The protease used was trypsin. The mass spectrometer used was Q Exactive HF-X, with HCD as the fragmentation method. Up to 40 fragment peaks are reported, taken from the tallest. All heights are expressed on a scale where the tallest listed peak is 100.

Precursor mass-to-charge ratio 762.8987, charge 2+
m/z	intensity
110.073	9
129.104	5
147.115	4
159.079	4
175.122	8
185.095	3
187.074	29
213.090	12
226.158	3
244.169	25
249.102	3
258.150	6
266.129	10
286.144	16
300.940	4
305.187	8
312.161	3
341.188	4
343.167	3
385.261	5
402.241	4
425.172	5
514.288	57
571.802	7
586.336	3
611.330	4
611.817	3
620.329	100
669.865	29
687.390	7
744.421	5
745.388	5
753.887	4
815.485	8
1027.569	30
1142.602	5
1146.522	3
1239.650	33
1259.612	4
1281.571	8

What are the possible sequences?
{"GEVPDPDKTSNPIR": 0.99}

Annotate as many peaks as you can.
{"y1": 175.122, "y3": 385.261, "y5": 586.336, "y6": 687.390, "y7": 815.485, "y9": 1027.569, "y9²⁺": 514.288, "y10": 1142.602, "y10²⁺": 571.802, "y11": 1239.650, "y11²⁺": 620.329, "y12²⁺": 669.865, "b2": 187.074, "b3": 286.144, "y11-H2O²⁺": 611.330, "y11-NH3²⁺": 611.817, "a2": 159.079, "a3": 258.150, "p-H2O²⁺": 753.887, "int. PD-CO": 185.095, "int. PD": 213.090, "int. VPD": 312.161, "int. PDK": 341.188, "int. PDPD": 425.172}